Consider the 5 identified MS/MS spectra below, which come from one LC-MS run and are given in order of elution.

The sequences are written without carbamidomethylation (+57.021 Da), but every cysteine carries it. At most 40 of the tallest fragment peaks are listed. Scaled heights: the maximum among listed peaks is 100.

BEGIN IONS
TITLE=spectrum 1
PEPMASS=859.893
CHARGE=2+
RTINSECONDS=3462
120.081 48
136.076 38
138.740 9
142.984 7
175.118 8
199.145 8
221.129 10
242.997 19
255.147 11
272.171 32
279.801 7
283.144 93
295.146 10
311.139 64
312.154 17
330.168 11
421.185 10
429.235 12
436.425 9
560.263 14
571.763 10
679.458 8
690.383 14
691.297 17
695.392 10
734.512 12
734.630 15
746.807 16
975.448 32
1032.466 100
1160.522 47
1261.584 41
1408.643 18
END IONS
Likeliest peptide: YFFTQGGNLMCQPR
Confidence: very strong, 99%
Close rivals: none close
Chemical formula: C76H111N21O21S2 | Stretches of unproven order: Y1-F2, G7-L9, C11-Q12
Ions assigned: 120.081 [imm(F)] | 136.076 [imm(Y)] | 175.118 [y1] | 255.147 [y2-NH3] | 272.171 [y2] | 283.144 [a2] | 311.139 [b2] | 560.263 [y4] | 691.297 [y5] | 975.448 [y8] | 1032.466 [y9] | 1160.522 [y10] | 1261.584 [y11] | 1408.643 [y12]

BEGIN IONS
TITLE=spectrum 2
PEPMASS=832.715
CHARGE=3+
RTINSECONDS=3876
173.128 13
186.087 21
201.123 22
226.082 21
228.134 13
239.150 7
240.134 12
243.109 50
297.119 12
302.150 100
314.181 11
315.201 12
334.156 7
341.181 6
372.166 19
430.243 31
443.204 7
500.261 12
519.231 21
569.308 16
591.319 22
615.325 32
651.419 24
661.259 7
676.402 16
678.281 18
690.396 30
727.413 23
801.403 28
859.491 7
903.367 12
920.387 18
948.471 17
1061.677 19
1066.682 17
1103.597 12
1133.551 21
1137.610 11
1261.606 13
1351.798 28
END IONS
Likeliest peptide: NQSQGYNQWQQGQFWGQKPW with an M+1 precursor
Confidence: strong, 90%
Close rivals: none close
Chemical formula: C114H151N33O32 | Stretches of unproven order: N1-Q2, S3-Y6, N7-Q8, W9-Q10, G12-Q13, G16-Q17, P19-W20
Ions assigned: 186.087 [internal-QG] | 226.082 [b2-NH3] | 243.109 [b2] | 302.150 [y2] | 314.181 [internal-GQK] | 334.156 [internal-FW] | 372.166 [internal-WGQ] | 430.243 [y3] | 443.204 [internal-QWQ] | 500.261 [internal-WGQK] | 519.231 [internal-GQFW] | 615.325 [y5] | 661.259 [b6-NH3] | 678.281 [b6] | 801.403 [y6] | 920.387 [b8] | 948.471 [y7] | 1133.551 [y9] | 1261.606 [y10]

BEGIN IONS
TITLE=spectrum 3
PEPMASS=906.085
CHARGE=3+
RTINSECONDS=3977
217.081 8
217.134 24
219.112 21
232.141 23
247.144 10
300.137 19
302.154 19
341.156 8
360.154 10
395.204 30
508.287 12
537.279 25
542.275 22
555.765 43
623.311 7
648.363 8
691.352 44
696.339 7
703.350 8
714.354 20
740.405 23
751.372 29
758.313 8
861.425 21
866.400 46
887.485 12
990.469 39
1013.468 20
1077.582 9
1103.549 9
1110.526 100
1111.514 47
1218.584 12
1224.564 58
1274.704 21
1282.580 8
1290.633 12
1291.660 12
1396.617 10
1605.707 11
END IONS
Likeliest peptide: SVFHATAFELDTDGNPFDQDIYGR with an M+1 precursor
Confidence: strong, 90%
Close rivals: none close
Chemical formula: C121H171N31O41 | Stretches of unproven order: S1-A5, T6-A7, D13-G14, G23-R24
Ions assigned: 217.081 [internal-DT] | 219.112 [internal-AF] | 232.141 [y2] | 247.144 [internal-VF] | 360.154 [internal-PFD] | 395.204 [y3] | 508.287 [y4] | 542.275 [b5] | 555.765 [y9^2] | 623.311 [y5] | 714.354 [b7] | 751.372 [y6] | 861.425 [b8] | 866.400 [y7] | 990.469 [b9] | 1013.468 [y8] | 1103.549 [b10] | 1110.526 [y9] | 1218.584 [b11] | 1224.564 [y10] | 1396.617 [y12] | 1605.707 [b15]

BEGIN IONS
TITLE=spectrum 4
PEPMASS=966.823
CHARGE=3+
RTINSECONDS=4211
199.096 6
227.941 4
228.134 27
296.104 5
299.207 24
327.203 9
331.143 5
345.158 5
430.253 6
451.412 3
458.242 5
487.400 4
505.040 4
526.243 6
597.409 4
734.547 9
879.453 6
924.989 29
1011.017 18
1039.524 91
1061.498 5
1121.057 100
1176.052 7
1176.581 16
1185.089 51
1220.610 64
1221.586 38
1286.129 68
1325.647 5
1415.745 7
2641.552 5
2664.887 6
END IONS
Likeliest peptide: GLGVMAQYGGDNYRPFCTEALPLLVR with an M+1 precursor
Confidence: strong, 90%
Close rivals: none close
Chemical formula: C129H201N35O37S2 | Stretches of unproven order: G1-G3, G10-D11, N12-L21, P22-R26
Ions assigned: 228.134 [b3] | 299.207 [y5^2] | 327.203 [b4] | 331.143 [internal-MAQ] | 458.242 [b5] | 597.409 [y5] | 924.989 [y15^2] | 1011.017 [y17^2] | 1039.524 [y18^2] | 1121.057 [y19^2] | 1176.581 [y20-NH3^2] | 1185.089 [y20^2] | 1220.610 [y21^2] | 1286.129 [y22^2]

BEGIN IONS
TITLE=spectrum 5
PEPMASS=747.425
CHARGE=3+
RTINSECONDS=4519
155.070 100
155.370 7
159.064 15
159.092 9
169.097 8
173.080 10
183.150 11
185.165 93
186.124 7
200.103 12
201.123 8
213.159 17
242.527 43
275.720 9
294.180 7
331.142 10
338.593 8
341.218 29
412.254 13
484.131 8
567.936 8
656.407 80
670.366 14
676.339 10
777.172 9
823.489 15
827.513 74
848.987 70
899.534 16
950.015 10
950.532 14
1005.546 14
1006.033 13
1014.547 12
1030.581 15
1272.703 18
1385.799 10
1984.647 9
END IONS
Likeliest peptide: VIQAMPTLIELMKDPSVVVR with an M+1 precursor
Confidence: strong, 90%
Close rivals: none close
Chemical formula: C100H175N25O28S2 | Stretches of unproven order: V1-I2, P6-L8, E10-L11, K13-D14, P15-R20
Ions assigned: 185.165 [a2] | 200.103 [internal-QA] | 213.159 [b2] | 331.142 [internal-QAM] | 341.218 [b3] | 412.254 [b4] | 656.407 [y6] | 848.987 [y15^2] | 899.534 [y8] | 950.015 [y17^2] | 950.532 [b9-NH3] | 1005.546 [y18-NH3^2] | 1030.581 [y9] | 1272.703 [y11] | 1385.799 [y12]

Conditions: The sample was taken from Homo sapiens. Steady-state SILAC comparison of autophagy-deficient (Atg5 knockout) and wild-type primary human fibroblasts. Heavy-labeled wild-type cells with vector were mixed 1:1 with unlabeled Atg5-/- cells from quiescent cultures, then fractionated and analyzed by LC-MS/MS. Conditions of this sample: run type: fraction series; material: primary fibroblasts, quiescent; genotype: mixed 1:1: Atg5 knockout and wild type with vector; method: SILAC 13C6 Arg/Lys heavy (wild type) vs light (Atg5-/-), high-pH fractionation, Q Exactive; silac mix: heavy wild type plus vector, light Atg5-/-; fraction: fraction 8. For these spectra the fragmentation method was HCD.